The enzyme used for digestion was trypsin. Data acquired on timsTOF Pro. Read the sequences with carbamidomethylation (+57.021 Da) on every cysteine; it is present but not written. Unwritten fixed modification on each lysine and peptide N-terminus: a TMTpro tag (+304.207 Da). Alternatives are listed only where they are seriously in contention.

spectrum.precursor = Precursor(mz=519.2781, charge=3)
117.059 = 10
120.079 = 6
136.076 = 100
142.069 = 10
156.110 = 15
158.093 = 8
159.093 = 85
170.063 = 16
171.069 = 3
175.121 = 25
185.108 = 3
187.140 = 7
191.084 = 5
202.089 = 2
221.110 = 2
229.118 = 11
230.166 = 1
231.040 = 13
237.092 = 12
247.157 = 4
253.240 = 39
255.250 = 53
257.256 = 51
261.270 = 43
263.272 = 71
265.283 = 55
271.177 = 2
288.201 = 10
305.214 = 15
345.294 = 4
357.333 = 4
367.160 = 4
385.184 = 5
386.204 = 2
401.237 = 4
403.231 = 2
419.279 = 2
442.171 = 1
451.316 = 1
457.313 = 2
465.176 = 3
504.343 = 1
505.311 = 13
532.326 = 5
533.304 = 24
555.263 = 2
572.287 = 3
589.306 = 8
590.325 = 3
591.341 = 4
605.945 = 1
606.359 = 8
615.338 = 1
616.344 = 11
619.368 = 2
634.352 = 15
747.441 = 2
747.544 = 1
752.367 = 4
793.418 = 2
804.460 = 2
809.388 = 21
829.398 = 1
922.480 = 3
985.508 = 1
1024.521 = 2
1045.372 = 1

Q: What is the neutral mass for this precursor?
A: Evaluating 3 × (m/z − 1.00728) gives 1554.812 Da.

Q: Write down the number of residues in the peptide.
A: A total of 10 residues.

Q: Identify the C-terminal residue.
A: Arginine, symbol R.

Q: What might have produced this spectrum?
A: PMTLGYWDIR
How sure: 0.99
Close rivals: none found

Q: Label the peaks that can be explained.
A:
- y1 +R, 175.121
- y2 +I, 288.201
- y3 +D, 403.231
- y4 +W, 589.306
- y5 +Y, 752.367
- y6 +G, 809.388
- y7 +L, 922.480
- b2 +PM, 533.304
- b3 +T, 634.352
- b4 +L, 747.441
- b5 +G, 804.460
- y1-NH3, 158.093
- y2-NH3, 271.177
- y3-NH3, 386.204
- y4-NH3, 572.287
- b3-H2O, 616.344
- a2, 505.311
- a3, 606.359
- internal DI, 229.118
- internal YWD, 465.176
- imm(Y), 136.076
- imm(W), 159.093
- tag ion, 305.214

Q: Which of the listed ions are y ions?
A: y1, y2, y3, y4, y5, y6 and y7.